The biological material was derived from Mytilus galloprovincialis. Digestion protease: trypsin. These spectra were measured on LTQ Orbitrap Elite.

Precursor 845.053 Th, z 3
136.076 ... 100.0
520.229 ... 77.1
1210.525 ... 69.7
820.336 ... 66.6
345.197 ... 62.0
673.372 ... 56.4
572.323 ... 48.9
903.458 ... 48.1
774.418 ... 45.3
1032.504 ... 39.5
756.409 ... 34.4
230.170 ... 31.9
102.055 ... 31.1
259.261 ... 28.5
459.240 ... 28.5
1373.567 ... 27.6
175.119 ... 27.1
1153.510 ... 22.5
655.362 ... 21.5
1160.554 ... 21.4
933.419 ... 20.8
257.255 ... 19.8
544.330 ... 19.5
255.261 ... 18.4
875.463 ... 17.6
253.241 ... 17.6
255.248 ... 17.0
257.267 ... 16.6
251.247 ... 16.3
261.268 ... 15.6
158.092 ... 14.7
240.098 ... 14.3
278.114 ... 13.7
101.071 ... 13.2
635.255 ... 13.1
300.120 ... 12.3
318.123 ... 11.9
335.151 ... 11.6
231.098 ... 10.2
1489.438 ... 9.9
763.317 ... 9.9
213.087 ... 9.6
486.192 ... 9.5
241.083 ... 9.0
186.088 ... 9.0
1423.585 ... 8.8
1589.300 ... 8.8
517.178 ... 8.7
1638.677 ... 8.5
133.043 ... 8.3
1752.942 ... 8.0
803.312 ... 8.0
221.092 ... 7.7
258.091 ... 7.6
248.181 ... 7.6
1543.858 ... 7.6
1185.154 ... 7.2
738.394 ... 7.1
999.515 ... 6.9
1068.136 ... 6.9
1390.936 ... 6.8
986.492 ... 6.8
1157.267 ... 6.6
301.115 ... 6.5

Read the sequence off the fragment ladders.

The neutral mass is 2532.137 Da for the 3+ precursor at m/z 845.053.

The y ladder begins at 19.018 (water plus a proton) and is read from the C-terminus:
y1 175.119: +156.101 = R
y2 335.151: +160.032 = C(+57.02)
y4 520.229: +185.078 = a mass that would fit A + N, or G + Q
y5 635.255: +115.026 = D
y6 763.317: +128.062 = Q
y7 820.336: +57.019 = G
y8 933.419: +113.083 = L/I
y10 1153.510: +220.091 = a mass that would fit G + Y
y11 1210.525: +57.015 = G
From: last y ion; to: whole peptide (MH+); difference: 1322.62 = an unassigned stretch

b-ion series, N-terminus onward, starting at 1.007 (a proton):
b1 345.197: +344.190 = a gap consistent with D, after taking off the terminal +229.16
b ion 459.240: +114.043 = a gap consistent with N, or G + G
b ion 572.323: +113.083 = L/I
b ion 673.372: +101.049 = T
b ion 774.418: +101.046 = T
b ion 903.458: +129.040 = E
b ion 1032.504: +129.046 = E
b ion 1160.554: +128.050 = Q

Joining the ladders at b 1160.554 and y 1210.525: 163.07 = Y

Reading, N- to C-terminus: {344.190}{114.043}LTTEEQYG{220.091}LGQD{185.078}C(+57.02)R (unresolved stretches are given as masses). Each L may be isoleucine.

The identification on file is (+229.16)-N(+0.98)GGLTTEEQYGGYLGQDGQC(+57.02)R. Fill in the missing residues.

344.190: (+229.16)-N(+0.98), 344.190 by calculation
114.043: GG, 114.043 by calculation
220.091: GY, 220.085 by calculation
185.078: GQ, 185.080 by calculation
Its calculated mass is 2532.139 Da, and the precursor gives 2532.137.

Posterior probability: 99%
Peak identities:
mz,ion
136.076,Imm-Y
520.229,y4
1210.525,y11
820.336,y7
345.197,b1
673.372,b5
572.323,b4
903.458,b7
774.418,b6
1032.504,b8
756.409,b6-H2O
230.170,tag ion
102.055,Imm-E
459.240,b3
175.119,y1
1153.510,y10
655.362,b5-H2O
1160.554,b9
933.419,y8
544.330,a4
875.463,a7
158.092,y1-NH3
278.114,int. YGG
101.071,Imm-Q
635.255,y5
318.123,y2-NH3
335.151,y2
231.098,int. TE
763.317,y6
213.087,int. TE-H2O
186.088,int. GQ
133.043,Imm-C(cam)
803.312,y7-NH3
221.092,int. YG
301.115,int. GQD